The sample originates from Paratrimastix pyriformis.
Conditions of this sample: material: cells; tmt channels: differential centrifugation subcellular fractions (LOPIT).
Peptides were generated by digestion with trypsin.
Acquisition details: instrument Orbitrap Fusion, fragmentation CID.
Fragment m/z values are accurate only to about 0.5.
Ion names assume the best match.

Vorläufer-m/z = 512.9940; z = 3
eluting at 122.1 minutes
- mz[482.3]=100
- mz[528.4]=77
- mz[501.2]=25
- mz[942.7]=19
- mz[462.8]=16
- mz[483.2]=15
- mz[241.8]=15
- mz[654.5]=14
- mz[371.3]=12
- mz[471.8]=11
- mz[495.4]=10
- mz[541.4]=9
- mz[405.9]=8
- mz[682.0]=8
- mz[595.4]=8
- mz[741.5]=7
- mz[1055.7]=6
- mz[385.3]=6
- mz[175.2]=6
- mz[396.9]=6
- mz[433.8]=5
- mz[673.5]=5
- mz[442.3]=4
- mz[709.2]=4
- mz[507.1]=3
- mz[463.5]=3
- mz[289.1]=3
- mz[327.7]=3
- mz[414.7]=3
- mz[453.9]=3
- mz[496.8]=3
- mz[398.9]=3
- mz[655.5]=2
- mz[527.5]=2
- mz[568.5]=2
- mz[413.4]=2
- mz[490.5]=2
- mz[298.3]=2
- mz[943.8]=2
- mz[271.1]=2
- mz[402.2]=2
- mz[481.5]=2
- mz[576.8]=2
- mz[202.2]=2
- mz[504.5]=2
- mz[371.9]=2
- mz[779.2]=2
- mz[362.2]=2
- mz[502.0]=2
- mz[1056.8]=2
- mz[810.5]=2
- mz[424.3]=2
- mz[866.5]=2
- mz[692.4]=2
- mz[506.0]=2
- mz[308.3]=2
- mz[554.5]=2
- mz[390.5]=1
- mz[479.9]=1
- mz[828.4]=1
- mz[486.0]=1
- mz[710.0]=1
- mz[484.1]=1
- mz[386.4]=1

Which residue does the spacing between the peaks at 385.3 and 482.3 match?
gap=97.0; residue=proline (P); residue mass=97.1

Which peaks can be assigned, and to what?
175.2  y1 +R
385.3  y3 +PL
482.3  y4 +P
241.8  y4^2+
595.4  y5 +I
298.3  y5^2+
398.9  y7^2+ +SN
541.4  b3 +(tmt)-IVV
654.5  b4 +I
741.5  b5 +S
371.3  b5^2+
414.7  b6^2+ +S
942.7  b7 +N
471.8  b7^2+
1055.7  b8 +I
528.4  b8^2+
576.8  b9^2+ +P
682.0  b11^2+ +PL
405.9  b6-H2O^2+
462.8  b7-H2O^2+
386.4  y3 M+1
483.2  y4 M+1
655.5  b4 M+1
943.8  b7 M+1
1056.8  b8 M+1

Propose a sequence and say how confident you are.
(tmt)-IVVISSNIPPLR - 99%

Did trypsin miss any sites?
Zero.

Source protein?
60S ribosomal protein L30 (PAPYR_9459, A0ABQ8UCE6), residues 47 to 58.

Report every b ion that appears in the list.
b3, b4, b5, b6, b7, b8, b9 and b11.